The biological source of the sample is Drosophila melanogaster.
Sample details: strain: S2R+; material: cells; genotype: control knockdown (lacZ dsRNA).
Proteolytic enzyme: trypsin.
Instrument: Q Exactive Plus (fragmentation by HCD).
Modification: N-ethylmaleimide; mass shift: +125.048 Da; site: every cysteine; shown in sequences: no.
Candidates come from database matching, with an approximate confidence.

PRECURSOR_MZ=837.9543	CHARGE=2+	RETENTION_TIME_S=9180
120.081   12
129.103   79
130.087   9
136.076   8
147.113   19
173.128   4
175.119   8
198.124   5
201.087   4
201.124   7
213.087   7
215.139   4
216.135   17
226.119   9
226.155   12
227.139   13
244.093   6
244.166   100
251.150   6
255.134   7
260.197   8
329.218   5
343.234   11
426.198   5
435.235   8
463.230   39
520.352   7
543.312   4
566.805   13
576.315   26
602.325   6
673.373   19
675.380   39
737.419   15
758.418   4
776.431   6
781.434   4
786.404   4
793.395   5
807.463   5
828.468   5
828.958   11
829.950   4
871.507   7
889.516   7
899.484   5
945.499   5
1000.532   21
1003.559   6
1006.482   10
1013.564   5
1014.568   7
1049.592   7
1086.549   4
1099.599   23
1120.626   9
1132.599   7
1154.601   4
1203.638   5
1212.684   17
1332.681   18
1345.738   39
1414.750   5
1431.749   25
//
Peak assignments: y1 (147.113), y2 (244.166), y3 (343.234), y5 (543.312), y7 (786.404), y8 (899.484), y9 (1000.532), y10 (1099.599), y11 (1212.684), b2 (213.087), b4 (463.230), b5 (576.315), b6 (675.380), b7 (776.431), b8 (889.516), b9 (1003.559), b10 (1132.599), b10 2+ (566.805), b11 (1203.638), b11 2+ (602.325), b12 (1332.681), b13 (1431.749), y1-H2O (129.103), y1-NH3 (130.087), y2-H2O (226.155), y2-NH3 (227.139), b7-H2O (758.418), b8-H2O (871.507), a4 (435.235), precursor-H2O 2+ (828.958), internal VT-CO (173.128), internal EA (201.087), internal VT (201.124), internal TI (215.139), internal NE (244.093), internal IH (251.150)
Candidate: [+26.0157]-EGIHLVTINEAEVPK (0.85)
Mods: an acetaldehyde adduct on the N-terminus
Monoisotopic mass: 1673.8988 Da
Error: -2.9 ppm
Bond coverage: 12 of 14
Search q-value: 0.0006
Source protein: Zinc finger matrin-type protein CG9776 (CG9776, Q9V468)
Stretches of unproven order: E1-G2, I3-H4